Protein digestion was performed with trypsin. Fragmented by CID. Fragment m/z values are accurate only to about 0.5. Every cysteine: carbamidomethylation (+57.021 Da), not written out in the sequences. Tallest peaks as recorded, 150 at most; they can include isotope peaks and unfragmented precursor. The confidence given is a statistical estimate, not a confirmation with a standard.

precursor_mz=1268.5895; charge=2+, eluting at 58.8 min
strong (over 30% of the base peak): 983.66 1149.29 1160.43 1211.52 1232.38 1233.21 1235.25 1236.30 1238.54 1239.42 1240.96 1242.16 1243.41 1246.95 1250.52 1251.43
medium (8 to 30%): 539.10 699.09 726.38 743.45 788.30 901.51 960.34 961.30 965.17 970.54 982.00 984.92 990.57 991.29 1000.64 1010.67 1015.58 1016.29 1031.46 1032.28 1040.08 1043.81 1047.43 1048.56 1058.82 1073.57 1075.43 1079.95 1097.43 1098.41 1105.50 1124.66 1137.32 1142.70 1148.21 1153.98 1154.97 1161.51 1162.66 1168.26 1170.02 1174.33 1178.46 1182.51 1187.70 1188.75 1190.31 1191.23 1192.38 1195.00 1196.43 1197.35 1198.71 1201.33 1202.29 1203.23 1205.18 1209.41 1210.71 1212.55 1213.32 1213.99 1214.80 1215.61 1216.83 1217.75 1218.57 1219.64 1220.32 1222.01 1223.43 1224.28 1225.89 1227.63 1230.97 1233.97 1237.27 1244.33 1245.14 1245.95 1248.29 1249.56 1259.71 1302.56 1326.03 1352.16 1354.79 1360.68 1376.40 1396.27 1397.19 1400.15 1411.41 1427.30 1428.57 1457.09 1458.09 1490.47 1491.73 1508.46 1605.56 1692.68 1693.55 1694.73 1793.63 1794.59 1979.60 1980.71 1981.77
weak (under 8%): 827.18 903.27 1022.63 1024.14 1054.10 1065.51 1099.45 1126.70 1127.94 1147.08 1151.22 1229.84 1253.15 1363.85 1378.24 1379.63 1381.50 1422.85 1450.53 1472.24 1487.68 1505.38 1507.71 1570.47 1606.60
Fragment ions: 788.30: y(7) | 960.34: y(9) | 1031.46: y(10) | 1490.47: y(14) | 1605.56: y(15) | 1692.68: y(16) | 1793.63: y(17) | 1979.60: y(18) | 1097.43: y(20)++ | 1153.98: y(21)++ | 1211.52: y(22)++ | 743.45: b(6) | 1505.38: b(13) | 539.10: b(5)-H2O | 827.18: b(7)-NH3 | 1243.41: b(11)-H2O | 1487.68: b(13)-H2O | 1160.43: y(11) or b(10) | 1376.40: b(12) or y(13) | 1259.71: parent-H2O++ | 961.30: y(9) 13C | 1244.33: b(11)-H2O 13C | 1606.60: y(15) 13C | 1693.55: y(16) 13C | 1794.59: y(17) 13C | 1980.71: y(18) 13C
Hits:
  DNLTLWTSDNTDEAGDEIKEAAK (highly likely)
Mods: none
Theoretical neutral mass: 2535.1613 Da
Mass error: +1.3 ppm
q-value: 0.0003